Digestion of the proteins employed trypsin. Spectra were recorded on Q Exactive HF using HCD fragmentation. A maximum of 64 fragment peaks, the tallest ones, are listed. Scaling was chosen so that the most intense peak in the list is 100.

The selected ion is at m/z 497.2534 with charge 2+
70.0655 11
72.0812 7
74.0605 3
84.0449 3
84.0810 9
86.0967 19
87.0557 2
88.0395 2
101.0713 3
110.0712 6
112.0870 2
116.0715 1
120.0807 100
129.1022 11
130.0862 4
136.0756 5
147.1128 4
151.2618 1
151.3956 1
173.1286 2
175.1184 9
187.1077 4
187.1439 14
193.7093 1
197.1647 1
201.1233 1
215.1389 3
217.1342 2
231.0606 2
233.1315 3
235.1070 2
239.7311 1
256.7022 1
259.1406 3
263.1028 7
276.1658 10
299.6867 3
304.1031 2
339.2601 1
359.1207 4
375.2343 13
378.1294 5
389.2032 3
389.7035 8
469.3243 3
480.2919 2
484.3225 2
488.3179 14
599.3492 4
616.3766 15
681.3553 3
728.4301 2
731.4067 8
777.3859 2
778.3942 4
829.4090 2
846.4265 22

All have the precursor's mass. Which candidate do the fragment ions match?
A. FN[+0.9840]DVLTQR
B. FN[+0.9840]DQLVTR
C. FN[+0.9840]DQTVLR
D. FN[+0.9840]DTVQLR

B - FN[+0.9840]DQLVTR.

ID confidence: near certain, 99%
Interpreted peaks:
  72.0812 immonium V
  74.0605 immonium T
  84.0449 immonium Q-NH3
  86.0967 immonium L/I
  88.0395 immonium D
  101.0713 immonium Q
  112.0870 immonium R-NH3
  120.0807 immonium F
  173.1286 int VT-CO
  175.1184 y1
  201.1233 int VT
  231.0606 int N[+0.9840]D
  235.1070 a2
  259.1406 y2-NH3
  263.1028 b2
  276.1658 y2
  299.6867 y5-H2O(2+)
  359.1207 int N[+0.9840]DQ
  375.2343 y3
  378.1294 b3
  488.3179 y4
  599.3492 y5-NH3
  616.3766 y5
  731.4067 y6
  829.4090 y7-NH3
  846.4265 y7